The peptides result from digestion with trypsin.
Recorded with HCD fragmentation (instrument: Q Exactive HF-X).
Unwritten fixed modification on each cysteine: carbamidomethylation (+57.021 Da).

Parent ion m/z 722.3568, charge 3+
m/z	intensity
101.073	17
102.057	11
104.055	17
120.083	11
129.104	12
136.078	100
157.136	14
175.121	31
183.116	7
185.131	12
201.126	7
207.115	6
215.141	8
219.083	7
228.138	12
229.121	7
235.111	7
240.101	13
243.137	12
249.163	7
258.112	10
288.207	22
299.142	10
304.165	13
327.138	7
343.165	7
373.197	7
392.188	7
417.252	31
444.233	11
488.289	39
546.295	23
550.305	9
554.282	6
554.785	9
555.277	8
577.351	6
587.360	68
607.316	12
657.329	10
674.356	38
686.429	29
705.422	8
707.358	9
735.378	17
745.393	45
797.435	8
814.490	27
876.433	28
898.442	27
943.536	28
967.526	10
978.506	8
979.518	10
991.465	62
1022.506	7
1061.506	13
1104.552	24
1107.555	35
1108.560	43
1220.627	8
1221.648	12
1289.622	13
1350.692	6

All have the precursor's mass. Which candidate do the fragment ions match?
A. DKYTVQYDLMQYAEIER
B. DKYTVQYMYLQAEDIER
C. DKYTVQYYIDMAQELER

Answer: C (DKYTVQYYIDMAQELER). Totals of matched b and y ions: 7 for A, 6 for B and 15 for C.

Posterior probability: 99%
Fragment matches: imm(Q) 101.07; imm(E) 102.06; imm(M) 104.06; imm(Y) 136.08; y1 175.12; internal-TV-H2O 183.12; internal-TV 201.13; internal-EL-CO 215.14; internal-VQ 228.14; internal-ID 229.12; internal-QE-H2O 240.10; internal-EL 243.14; internal-QE 258.11; internal-YY-CO 299.14; y2 304.17; internal-YY 327.14; y6++ 373.20; internal-YID 392.19; y3 417.25; y4 546.30; b5 607.32; y5-NH3 657.33; y5 674.36; b6 735.38; y6 745.39; y7 876.43; b7 898.44; y8 991.47; b8 1061.51; y9 1104.55; b10 1289.62
Likely also present: ALAIHAGATGDEIEQVVAELR (3+, m/z 721.73): b2 185.13; y2 288.21; y4 488.29; b6 577.35; y5 587.36; y6 686.43; y7 814.49; y8 943.54; b11 978.51; b12 1107.56